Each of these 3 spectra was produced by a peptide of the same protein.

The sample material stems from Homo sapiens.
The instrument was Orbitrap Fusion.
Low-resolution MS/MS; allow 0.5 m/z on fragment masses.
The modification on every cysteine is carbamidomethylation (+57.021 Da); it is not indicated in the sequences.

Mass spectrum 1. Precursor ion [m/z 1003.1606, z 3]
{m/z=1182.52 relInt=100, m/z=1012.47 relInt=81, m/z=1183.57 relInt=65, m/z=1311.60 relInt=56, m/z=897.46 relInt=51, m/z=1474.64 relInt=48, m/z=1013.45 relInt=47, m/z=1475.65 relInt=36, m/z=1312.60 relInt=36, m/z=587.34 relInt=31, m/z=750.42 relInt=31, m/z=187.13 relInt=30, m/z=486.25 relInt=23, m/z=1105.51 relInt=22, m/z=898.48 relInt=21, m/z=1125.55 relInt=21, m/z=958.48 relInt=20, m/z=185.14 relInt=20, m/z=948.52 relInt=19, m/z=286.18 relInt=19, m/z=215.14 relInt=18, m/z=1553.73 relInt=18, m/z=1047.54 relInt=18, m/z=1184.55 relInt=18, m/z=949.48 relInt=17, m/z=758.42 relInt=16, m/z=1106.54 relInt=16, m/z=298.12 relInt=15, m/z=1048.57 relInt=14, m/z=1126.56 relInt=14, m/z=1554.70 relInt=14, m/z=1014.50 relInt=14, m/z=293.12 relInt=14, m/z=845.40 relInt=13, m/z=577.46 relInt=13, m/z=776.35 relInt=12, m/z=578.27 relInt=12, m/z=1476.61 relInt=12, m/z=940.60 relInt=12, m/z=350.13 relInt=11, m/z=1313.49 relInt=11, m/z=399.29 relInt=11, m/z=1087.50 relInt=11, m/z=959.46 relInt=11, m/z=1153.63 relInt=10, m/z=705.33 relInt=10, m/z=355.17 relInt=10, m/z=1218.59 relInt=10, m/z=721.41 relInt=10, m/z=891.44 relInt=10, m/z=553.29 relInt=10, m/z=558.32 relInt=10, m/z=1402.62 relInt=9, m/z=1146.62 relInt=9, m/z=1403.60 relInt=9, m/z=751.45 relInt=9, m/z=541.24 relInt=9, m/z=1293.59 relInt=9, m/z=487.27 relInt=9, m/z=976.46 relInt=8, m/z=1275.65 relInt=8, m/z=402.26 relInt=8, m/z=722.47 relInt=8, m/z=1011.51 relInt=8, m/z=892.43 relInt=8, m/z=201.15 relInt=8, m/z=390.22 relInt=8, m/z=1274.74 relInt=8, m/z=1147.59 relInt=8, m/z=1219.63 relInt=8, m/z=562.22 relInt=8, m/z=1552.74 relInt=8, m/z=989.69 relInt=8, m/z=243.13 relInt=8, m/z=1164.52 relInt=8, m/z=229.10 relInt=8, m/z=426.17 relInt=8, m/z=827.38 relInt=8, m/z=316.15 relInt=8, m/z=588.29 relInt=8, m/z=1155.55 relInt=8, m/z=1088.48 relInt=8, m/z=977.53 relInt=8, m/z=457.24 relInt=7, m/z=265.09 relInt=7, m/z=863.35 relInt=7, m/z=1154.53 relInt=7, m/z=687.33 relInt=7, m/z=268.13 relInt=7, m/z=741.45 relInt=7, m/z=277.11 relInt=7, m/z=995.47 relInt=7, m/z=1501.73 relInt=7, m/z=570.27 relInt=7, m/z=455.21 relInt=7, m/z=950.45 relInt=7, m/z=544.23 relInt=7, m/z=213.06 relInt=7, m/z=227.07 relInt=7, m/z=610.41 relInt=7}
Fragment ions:
y1 +R(+10): 185.14
y2 +T: 286.18
y3 +I: 399.29
y4 +S: 486.25
y5 +T: 587.34
y6 +Y: 750.42
y7 +F: 897.46
y8 +D: 1012.47
y9 +I: 1125.55
y10 +G: 1182.52
y11 +E: 1311.60
y12 +Y: 1474.64
b2 +TL: 215.14
b7: 705.33
b8 +A: 776.35
b9 +S: 863.35
b10 +I: 976.46
b11 +E: 1105.51
b12 +I: 1218.59
y2-H2O: 268.13
y5-NH3: 570.27
y8-NH3: 995.47
y10-H2O: 1164.52
y11-H2O: 1293.59
b7-H2O: 687.33
b9-H2O: 845.40
b10-H2O: 958.48
b11-H2O: 1087.50
b14-H2O: 1402.62
b19-H2O++: 989.69
a2: 187.13
a10: 948.52
b15-H2O++ or b8-H2O: 758.42
y4 isotope: 487.27
y5 isotope: 588.29
y6 isotope: 751.45
y7 isotope: 898.48
y8 isotope: 1013.45
b11 isotope: 1106.54
y9 isotope: 1126.56
y10 isotope: 1183.57
b12 isotope: 1219.63
y11 isotope: 1312.60
b14-H2O isotope: 1403.60
y12 isotope: 1475.65
Top hit: TLSSSTQASIEIDSLYEGIDFYTSITR(+10)
Match confidence: very strong, 99%
Competing matches: none in contention

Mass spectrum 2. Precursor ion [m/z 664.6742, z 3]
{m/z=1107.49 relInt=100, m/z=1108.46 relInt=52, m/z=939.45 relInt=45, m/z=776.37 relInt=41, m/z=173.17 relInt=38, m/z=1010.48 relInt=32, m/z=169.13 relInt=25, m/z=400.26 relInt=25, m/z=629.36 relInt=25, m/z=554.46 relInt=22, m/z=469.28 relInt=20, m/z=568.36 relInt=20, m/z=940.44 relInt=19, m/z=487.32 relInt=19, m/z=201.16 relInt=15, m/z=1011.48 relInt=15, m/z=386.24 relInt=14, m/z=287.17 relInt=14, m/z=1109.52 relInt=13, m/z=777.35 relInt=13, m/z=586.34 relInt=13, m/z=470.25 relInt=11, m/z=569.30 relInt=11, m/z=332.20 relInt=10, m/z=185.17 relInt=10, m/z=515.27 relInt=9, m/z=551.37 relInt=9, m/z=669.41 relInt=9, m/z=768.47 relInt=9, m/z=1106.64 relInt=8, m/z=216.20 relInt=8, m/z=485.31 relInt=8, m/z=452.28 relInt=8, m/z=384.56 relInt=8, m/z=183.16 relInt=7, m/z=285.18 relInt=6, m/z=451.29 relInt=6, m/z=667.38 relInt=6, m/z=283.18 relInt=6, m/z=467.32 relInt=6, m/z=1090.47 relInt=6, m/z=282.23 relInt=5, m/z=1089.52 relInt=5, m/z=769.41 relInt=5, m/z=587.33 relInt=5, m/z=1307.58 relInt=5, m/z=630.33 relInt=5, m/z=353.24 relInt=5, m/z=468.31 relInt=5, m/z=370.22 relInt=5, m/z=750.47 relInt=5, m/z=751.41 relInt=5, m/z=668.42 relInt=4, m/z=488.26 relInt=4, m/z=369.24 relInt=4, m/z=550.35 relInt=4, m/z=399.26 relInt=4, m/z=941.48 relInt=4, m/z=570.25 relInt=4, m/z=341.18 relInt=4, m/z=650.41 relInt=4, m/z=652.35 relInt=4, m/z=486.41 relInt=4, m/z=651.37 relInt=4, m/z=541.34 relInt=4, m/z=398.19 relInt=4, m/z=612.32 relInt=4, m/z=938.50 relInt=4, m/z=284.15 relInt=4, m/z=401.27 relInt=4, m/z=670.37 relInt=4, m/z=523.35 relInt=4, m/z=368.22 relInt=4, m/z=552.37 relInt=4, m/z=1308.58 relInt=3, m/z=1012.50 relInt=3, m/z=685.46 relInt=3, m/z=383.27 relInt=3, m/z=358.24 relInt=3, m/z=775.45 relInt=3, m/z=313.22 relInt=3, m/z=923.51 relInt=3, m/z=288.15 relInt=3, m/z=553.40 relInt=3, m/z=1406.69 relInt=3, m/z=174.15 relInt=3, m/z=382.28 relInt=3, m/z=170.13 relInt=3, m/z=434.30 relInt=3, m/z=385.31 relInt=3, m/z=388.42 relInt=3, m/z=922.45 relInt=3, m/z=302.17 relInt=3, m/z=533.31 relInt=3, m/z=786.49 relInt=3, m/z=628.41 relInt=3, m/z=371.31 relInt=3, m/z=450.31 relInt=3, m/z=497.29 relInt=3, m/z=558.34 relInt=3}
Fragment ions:
y1 +R(+10): 185.17
y2 +Q: 313.22
y3 +S: 400.26
y4 +D: 515.27
y5 +N: 629.36
y6 +F: 776.37
y7 +Y: 939.45
y8 +A: 1010.48
y9 +P: 1107.49
y9++: 554.46
y11 +TV: 1307.58
y12 +V: 1406.69
b2 +TV: 201.16
b3 +T: 302.17
b5 +NA: 487.32
b6 +V: 586.34
b7 +V: 685.46
b8 +T: 786.49
y3-H2O: 382.28
y3-NH3: 383.27
y4-H2O: 497.29
y5-NH3: 612.32
y7-NH3: 922.45
y9-H2O: 1089.52
b2-H2O: 183.16
b4-H2O: 398.19
b4-NH3: 399.26
b5-H2O: 469.28
b6-H2O: 568.36
b7-H2O: 667.38
b8-H2O: 768.47
a2: 173.17
y3 isotope: 401.27
b5 isotope: 488.26
b6 isotope: 587.33
y5 isotope: 630.33
y6 isotope: 777.35
y7 isotope: 940.44
y8 isotope: 1011.48
y9 isotope: 1108.46
y11 isotope: 1308.58
Top hit: TVTNAVVTVPAYFNDSQR(+10)
Match confidence: very strong, 99%
Competing matches: none in contention

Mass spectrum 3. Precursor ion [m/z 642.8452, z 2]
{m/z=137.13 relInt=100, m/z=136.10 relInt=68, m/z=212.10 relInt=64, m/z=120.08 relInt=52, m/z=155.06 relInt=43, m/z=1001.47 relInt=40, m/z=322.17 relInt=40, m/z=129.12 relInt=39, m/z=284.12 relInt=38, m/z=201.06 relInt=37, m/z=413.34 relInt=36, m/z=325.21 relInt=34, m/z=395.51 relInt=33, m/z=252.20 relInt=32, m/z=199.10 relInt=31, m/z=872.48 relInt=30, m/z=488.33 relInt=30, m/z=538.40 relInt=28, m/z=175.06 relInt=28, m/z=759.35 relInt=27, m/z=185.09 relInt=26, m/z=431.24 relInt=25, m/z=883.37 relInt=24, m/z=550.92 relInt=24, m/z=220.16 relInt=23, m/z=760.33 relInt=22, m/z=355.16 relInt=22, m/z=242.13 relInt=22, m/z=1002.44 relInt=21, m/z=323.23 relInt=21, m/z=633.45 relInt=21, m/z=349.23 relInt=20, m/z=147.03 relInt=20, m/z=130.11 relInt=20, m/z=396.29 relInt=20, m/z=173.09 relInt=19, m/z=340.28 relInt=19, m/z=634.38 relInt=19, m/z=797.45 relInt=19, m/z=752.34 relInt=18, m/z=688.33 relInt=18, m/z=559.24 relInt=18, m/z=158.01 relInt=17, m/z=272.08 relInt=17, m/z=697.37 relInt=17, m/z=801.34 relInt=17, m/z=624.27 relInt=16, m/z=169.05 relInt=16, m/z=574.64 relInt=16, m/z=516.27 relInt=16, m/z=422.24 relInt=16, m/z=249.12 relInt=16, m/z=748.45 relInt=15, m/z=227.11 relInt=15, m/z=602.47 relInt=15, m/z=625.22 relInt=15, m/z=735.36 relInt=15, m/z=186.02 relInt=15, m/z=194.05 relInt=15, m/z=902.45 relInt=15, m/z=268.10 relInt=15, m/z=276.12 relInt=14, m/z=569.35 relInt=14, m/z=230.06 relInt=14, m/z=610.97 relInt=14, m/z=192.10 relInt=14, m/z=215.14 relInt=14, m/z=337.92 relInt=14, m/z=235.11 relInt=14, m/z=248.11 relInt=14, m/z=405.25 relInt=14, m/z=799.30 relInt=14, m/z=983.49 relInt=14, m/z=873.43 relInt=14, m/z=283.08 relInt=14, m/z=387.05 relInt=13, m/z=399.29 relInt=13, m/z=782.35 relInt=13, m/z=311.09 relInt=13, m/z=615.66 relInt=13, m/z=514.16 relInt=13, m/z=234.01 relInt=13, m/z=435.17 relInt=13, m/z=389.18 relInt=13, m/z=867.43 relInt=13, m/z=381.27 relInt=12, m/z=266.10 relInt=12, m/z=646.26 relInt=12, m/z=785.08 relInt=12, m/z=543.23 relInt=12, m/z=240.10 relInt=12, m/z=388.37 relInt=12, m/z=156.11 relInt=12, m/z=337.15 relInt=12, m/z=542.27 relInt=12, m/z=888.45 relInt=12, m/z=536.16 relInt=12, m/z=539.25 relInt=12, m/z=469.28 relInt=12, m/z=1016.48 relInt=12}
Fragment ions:
y1 +K(+8): 155.06
y2 +G: 212.10
y3 +L: 325.21
y4 +Y: 488.33
y5 +A: 559.24
y6 +E: 688.33
y7 +A: 759.35
y8 +I: 872.48
y9 +E: 1001.47
b2 +M(ox)K(+8): 284.12
b3 +E: 413.34
b7: 797.45
y1-H2O: 137.13
y5-NH3: 542.27
y9-H2O: 983.49
b2-H2O: 266.10
a1: 120.08
Y immonium: 136.10
y8 isotope: 873.43
y9 isotope: 1002.44
Top hit: M(ox)K(+8)EIAEAYLGK(+8)
Match confidence: very strong, 99%
Competing matches: none in contention

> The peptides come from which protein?
Heat shock cognate 71 kDa protein (HSPA8, P11142).

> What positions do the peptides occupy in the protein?
MKEIAEAYLGK (127-137), TVTNAVVTVPAYFNDSQR (138-155), TLSSSTQASIEIDSLYEGIDFYTSITR (273-299).

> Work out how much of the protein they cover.
Out of 646 residues, 56; that is 9%.